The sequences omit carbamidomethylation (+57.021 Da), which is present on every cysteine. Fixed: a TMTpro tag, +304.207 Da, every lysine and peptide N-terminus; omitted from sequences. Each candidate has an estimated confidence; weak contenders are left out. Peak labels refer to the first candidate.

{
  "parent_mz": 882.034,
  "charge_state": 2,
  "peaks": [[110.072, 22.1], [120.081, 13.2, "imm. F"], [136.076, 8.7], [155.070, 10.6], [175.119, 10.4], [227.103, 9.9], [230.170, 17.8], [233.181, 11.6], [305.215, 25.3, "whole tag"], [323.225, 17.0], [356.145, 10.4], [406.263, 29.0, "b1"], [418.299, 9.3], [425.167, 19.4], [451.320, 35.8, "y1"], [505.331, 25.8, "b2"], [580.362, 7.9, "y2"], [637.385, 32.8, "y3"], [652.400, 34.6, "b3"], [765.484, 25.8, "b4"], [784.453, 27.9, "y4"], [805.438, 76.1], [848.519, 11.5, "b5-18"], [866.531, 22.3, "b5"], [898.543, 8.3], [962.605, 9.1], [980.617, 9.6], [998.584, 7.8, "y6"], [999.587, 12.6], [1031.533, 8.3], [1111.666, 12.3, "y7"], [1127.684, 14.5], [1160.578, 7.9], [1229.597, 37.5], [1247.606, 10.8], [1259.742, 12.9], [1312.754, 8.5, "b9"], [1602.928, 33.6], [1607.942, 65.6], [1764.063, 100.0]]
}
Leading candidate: TVFLTLFGEK
P(correct): 99%
PTMs: only the fixed ones
Monoisotopic mass: 1762.0526 Da
Bonds covered: 9 of 9
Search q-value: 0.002
Specificity: one end was not made by the enzyme
Order not fixed by the main ion series: none

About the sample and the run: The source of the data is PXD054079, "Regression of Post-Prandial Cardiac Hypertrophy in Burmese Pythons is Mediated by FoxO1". Material from Python bivittatus was analysed. Recorded for this sample: material: heart ventricle tissue; mixed: pooled feeding timepoints (TMT multiplex). enzyme=trypsin. The instrument used was Q Exactive HF-X. Multiply charged fragments may be listed at their singly charged m/z, since the data were charge-deconvoluted.